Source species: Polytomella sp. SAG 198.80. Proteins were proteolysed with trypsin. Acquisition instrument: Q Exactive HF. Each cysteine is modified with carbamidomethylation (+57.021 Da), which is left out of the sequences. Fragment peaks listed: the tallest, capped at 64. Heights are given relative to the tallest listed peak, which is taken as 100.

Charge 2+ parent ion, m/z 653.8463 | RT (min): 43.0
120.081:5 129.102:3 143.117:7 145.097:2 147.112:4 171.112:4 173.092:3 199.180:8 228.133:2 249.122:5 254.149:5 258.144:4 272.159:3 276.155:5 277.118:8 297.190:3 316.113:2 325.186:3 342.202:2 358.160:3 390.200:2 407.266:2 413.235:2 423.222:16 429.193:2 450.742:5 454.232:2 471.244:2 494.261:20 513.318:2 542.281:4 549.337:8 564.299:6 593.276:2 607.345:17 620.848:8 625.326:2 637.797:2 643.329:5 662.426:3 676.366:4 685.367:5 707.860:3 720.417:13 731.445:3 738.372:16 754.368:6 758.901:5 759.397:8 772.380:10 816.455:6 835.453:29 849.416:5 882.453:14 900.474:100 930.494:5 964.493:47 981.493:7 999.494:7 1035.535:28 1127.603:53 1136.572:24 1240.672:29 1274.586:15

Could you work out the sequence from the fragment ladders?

Neutral mass 1305.678 Da (precursor m/z 653.8463, 2+).

y series read C-terminus first; origin at water plus a proton (19.018):
y1 147.112: +128.094 = K
y2 276.155: +129.043 = E
y3 423.222: +147.067 = F
y4 494.261: +71.039 = A
y5 607.345: +113.084 = L/I
y7 835.453: +228.108 = a gap that may be D + L/I, or E + V, or M + P (this step gives no order)
y8 964.493: +129.040 = E
y9 1035.535: +71.042 = A
y10 1136.572: +101.037 = T
Gap between the last y ion and the whole peptide (MH+): 170.11 = a gap that may be A + V, or G + L/I (this step gives no order)

b series, N-terminal end first, starting from the mass of a proton (1.007):
b2 171.112: +170.105 = a gap that may be A + V, or G + L/I (this step gives no order)
b3 272.159: +101.047 = T

Reading, N- to C-terminus: (170.105 Da)TAE(228.108 Da)LAFEK (unresolved stretches are given as masses). L is written for L/I.

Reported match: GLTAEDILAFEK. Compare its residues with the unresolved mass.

170.105 Da is GL, whose residues add up to 170.106.
228.108 Da is DI, whose residues add up to 228.111.
Calculated mass 1305.682 Da; observed 1305.678 Da.

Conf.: 99%
What each peak is:
- y1, 147.112
- y2, 276.155
- y3, 423.222
- y4, 494.261
- y5, 607.345
- y7, 835.453
- y8, 964.493
- y9, 1035.535
- y10, 1136.572
- b2, 171.112
- b3, 272.159
- y1-H2O, 129.102
- y2-H2O, 258.144
- b3-H2O, 254.149
- b4-H2O, 325.186
- b5-H2O, 454.232
- a2, 143.117
- internal AED, 316.113
- internal DIL, 342.202
- internal EDI, 358.160
- internal DILA, 413.235
- internal EDIL, 471.244
- Imm-F, 120.081